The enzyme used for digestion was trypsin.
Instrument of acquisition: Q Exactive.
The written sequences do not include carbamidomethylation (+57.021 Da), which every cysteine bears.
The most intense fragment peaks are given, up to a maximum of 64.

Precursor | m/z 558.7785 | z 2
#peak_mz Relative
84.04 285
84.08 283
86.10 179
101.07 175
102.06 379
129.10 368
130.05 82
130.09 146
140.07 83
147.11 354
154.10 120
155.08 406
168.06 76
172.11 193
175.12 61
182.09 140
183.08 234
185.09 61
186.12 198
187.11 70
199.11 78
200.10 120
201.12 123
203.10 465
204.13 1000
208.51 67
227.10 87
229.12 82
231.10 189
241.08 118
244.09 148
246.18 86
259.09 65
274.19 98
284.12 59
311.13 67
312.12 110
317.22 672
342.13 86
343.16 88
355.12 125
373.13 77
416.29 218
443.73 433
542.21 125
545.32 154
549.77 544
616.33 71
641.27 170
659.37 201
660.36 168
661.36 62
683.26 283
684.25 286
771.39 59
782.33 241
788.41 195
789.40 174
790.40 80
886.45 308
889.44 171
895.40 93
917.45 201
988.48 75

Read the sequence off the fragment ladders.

The precursor ion (m/z 558.7785, charge 2+) has a neutral mass of 1115.542 Da.

We read the y series from the C-terminus, starting from water plus a proton (19.018):
y1 147.11: +128.09 = K
y2 204.13: +57.02 = G
y3 317.22: +113.09 = L/I
y4 416.29: +99.07 = V
y5 545.32: +129.03 = E
y6 659.37: +114.05 = N
y7 788.41: +129.04 = E
y8 917.45: +129.04 = E
y9 988.48: +71.03 = A
MH+ minus the last y ion: 128.07 = Q

Record: peptide QAEENEVLGK, matched; mass 1115.546 Da, calculated. Telling L from I takes more than these masses.

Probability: 99%
Labelled peaks:
147.11  y1
204.13  y2
317.22  y3
416.29  y4
545.32  y5
659.37  y6
788.41  y7
917.45  y8
988.48  y9
200.10  b2
129.10  y1-H2O
130.09  y1-NH3
186.12  y2-H2O
187.11  y2-NH3
771.39  y7-NH3
182.09  b2-H2O
183.08  b2-NH3
311.13  b3-H2O
312.12  b3-NH3
683.26  b6-H2O
782.33  b7-H2O
101.07  a1
172.11  a2
549.77  prec-H2O²⁺
201.12  internal-EV-CO
229.12  internal-EV
231.10  internal-EE-CO
241.08  internal-EE-H2O
244.09  internal-EN
259.09  internal-EE
343.16  internal-NEV
355.12  internal-EEN-H2O
373.13  internal-EEN
84.04  imm(E-H2O)
84.08  imm(K-NH3)
86.10  imm(L/I)
102.06  imm(E)